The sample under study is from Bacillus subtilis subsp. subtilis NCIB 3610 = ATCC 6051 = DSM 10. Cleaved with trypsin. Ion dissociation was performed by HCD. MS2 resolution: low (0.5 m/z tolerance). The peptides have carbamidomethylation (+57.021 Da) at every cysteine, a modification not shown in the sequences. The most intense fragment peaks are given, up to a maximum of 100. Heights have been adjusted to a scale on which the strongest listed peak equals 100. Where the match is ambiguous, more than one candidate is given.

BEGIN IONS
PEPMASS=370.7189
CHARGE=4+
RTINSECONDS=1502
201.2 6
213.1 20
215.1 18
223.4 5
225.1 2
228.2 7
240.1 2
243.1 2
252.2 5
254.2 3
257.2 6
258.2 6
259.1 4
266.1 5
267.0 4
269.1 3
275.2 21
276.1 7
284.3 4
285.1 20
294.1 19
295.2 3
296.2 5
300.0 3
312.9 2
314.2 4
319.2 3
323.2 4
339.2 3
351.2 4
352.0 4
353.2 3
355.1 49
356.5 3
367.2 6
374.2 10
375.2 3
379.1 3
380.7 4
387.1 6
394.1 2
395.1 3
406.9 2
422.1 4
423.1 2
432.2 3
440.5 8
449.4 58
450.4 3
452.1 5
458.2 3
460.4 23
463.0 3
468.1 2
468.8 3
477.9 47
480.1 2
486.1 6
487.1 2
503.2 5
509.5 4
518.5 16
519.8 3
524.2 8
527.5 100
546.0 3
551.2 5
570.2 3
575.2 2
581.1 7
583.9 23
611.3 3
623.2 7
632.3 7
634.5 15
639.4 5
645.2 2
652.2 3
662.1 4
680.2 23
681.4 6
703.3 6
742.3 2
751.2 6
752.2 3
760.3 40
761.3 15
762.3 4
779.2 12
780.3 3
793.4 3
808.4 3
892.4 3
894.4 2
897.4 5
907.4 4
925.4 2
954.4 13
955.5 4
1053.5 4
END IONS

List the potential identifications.
LVTIVGHGAEEVKK, 99%

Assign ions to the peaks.
* 275.2 = y2
* 374.2 = y3
* 503.2 = y4
* 632.3 = y5
* 703.3 = y6
* 760.3 = y7
* 897.4 = y8
* 449.4 = y8²⁺
* 954.4 = y9
* 477.9 = y9²⁺
* 1053.5 = y10
* 527.5 = y10²⁺
* 583.9 = y11²⁺
* 634.5 = y12²⁺
* 213.1 = b2
* 314.2 = b3
* 375.2 = y3 iso1
* 761.3 = y7 iso1
* 955.5 = y9 iso1